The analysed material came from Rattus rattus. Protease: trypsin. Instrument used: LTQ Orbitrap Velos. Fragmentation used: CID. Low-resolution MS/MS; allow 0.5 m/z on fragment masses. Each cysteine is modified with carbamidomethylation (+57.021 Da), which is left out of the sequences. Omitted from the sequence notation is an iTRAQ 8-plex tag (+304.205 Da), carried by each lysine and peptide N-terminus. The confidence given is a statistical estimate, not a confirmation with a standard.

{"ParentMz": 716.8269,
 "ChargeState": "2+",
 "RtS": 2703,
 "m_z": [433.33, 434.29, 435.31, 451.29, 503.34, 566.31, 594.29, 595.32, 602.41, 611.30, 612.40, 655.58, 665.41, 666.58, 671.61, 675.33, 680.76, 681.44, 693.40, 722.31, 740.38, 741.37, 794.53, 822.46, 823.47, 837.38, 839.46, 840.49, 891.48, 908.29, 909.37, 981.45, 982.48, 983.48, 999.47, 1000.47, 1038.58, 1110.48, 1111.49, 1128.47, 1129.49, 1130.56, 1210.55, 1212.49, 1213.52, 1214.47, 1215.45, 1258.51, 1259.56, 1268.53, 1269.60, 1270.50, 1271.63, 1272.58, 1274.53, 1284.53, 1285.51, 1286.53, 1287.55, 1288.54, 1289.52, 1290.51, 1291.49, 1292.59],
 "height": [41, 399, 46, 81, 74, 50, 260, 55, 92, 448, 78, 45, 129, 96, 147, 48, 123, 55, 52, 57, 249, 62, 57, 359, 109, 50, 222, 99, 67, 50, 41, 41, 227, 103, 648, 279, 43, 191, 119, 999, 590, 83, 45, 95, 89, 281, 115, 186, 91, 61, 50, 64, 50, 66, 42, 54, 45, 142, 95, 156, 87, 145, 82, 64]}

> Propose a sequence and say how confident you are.
1. ECVECFER (high, 99%)

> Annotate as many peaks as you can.
m/z 451.29: y3
m/z 611.30: y4
m/z 740.38: y5
m/z 839.46: y6
m/z 999.47: y7
m/z 434.29: b1
m/z 594.29: b2
m/z 693.40: b3
m/z 822.46: b4
m/z 982.48: b5
m/z 1258.51: b7
m/z 433.33: y3-H2O
m/z 722.31: y5-H2O
m/z 981.45: y7-H2O
m/z 675.33: b3-H2O
m/z 566.31: a2
m/z 665.41: a3
m/z 794.53: a4
m/z 435.31: b1 isotope
m/z 595.32: b2 isotope
m/z 612.40: y4 isotope
m/z 741.37: y5 isotope
m/z 823.47: b4 isotope
m/z 840.49: y6 isotope
m/z 983.48: b5 isotope
m/z 1000.47: y7 isotope
m/z 1259.56: b7 isotope

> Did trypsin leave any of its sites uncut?
None.

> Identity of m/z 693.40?
m/z 693.40: b3, the first 3 residues (ECV), charge 1+.